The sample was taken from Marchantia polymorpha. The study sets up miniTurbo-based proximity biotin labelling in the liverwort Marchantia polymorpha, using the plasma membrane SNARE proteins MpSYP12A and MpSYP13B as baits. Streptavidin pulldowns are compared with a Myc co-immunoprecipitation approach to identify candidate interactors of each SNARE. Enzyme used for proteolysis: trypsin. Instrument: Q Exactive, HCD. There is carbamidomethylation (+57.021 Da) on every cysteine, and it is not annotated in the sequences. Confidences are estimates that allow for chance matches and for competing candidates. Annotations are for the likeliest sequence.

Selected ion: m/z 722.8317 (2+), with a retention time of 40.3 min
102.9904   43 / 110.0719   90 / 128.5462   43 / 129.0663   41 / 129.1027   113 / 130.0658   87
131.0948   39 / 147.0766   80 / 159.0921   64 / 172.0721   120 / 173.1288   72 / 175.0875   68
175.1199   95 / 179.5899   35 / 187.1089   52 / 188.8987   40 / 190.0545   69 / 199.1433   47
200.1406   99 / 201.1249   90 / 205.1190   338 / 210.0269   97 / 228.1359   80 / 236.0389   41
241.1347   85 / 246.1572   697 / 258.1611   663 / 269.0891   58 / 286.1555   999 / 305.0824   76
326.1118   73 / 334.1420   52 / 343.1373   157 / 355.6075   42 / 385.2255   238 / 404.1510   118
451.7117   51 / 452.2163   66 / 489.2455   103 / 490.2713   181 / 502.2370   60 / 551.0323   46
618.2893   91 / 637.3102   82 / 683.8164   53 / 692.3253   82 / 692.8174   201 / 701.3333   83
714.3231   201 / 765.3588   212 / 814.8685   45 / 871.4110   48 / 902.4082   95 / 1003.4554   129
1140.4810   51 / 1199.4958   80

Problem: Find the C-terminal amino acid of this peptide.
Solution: That is arginine (R).

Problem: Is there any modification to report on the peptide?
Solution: Yes; carbamylation on the N-terminus.

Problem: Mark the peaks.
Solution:
175.1199	y1
246.1572	y2
489.2455	y5
618.2893	y6
765.3588	y7
902.4082	y8
451.7117	y8(2+)
1003.4554	y9
502.2370	y9(2+)
637.3102	y12(2+)
172.0721	b1
343.1373	b3
1199.4958	b11
269.0891	b2-NH3
326.1118	b3-NH3
714.3231	p-NH3(2+)
110.0719	Imm-H

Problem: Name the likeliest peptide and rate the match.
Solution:
* (carb)-QNGVTHFEAGDAR (0.85)